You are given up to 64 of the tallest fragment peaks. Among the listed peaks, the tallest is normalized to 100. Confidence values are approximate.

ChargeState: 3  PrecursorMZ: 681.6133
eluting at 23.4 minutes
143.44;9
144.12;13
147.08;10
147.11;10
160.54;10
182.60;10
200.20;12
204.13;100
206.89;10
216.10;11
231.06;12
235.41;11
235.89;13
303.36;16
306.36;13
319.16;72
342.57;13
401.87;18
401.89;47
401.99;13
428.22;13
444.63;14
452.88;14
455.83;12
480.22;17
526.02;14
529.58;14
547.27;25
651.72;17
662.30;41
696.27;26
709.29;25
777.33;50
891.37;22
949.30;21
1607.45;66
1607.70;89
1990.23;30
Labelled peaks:
147.11,y1
204.13,y2
216.10,b2
319.16,y3
480.22,internal DHNI
547.27,y5
662.30,y6
696.27,b6
777.33,y7
891.37,y8
First choice: TNNDHNIDNNNDDDIDGK - confident, 99%
Calculated mass: 2041.8209 Da
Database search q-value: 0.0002
From protein: Myb-like protein AA (A0A3Q0KHX9)
Taxon: Schistosoma mansoni
Order not shown by the fragments: T1-N2, N3-N6, I7-N10, D14-I15

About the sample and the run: Sampled organism(s): Schistosoma mansoni. Reanalysis of shotgun proteomics data from dissected esophageal fragments of adult Schistosoma mansoni worms, aimed at characterising esophageal gland proteins (such as MEG proteins) as potential vaccine antigens. The original design compared esophageal fragments with the posterior male body as a reference proteome. Recorded for this sample: material: esophageal fragment of adult worm; time: adult, 45 days after mouse infection. Cleaved with trypsin. The measurements were made on Q Exactive HF.